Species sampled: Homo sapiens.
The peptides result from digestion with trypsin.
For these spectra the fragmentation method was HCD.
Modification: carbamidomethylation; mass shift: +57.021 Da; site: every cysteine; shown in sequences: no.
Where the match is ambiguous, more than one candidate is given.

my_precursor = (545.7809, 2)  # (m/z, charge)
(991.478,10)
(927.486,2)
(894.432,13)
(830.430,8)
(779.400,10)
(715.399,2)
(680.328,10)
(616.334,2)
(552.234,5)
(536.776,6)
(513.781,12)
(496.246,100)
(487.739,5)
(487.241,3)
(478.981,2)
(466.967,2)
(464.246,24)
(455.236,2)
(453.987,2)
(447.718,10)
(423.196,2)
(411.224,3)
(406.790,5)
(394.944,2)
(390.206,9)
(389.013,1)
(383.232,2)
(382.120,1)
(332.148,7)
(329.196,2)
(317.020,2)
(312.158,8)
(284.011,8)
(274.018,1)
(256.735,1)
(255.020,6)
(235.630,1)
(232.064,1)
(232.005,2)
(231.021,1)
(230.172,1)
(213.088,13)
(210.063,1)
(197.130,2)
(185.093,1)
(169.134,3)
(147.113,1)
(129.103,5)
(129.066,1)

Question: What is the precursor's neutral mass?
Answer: Taking the proton mass 1.00728 off the m/z and then multiplying by 2 gives 1089.547 Da.

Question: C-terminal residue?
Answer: K, that is, lysine.

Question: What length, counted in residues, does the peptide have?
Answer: Residues: 9.

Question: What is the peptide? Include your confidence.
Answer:
  VPDVKEM[+15.9949]EK (99%)

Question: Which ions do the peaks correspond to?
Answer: 496.246: y8^2 | 464.246: y8-64^2 | 894.432: y7 | 213.088: PD internal | 513.781: prec-64^2 | 680.328: y5 | 991.478: y8 | 447.718: y7^2 | 779.400: y6 | 390.206: y6^2 | 312.158: b3 | 830.430: y7-64 | 332.148: y5-17^2 | 536.776: prec-18^2 | 552.234: y4 | 487.739: y8-17^2 | 129.103: y1-18 | 487.241: y8-18^2 | 169.134: a2 | 411.224: b4 | 927.486: y8-64 | 197.130: b2 | 715.399: y6-64 | 383.232: a4 | 616.334: y5-64 | 423.196: y3 | 185.093: PD-28 internal | 147.113: y1

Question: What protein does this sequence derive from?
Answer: Transcription initiation factor TFIID subunit 7-like (TAF7L, Q5H9L4), residues 241 to 249.

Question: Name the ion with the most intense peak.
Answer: You are looking at y8^2 at m/z 496.246, which corresponds to the last 8 residues (PDVKEMEK), charge 2+.

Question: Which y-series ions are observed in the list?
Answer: y1, y3, y4, y5, y6, y7 and y8.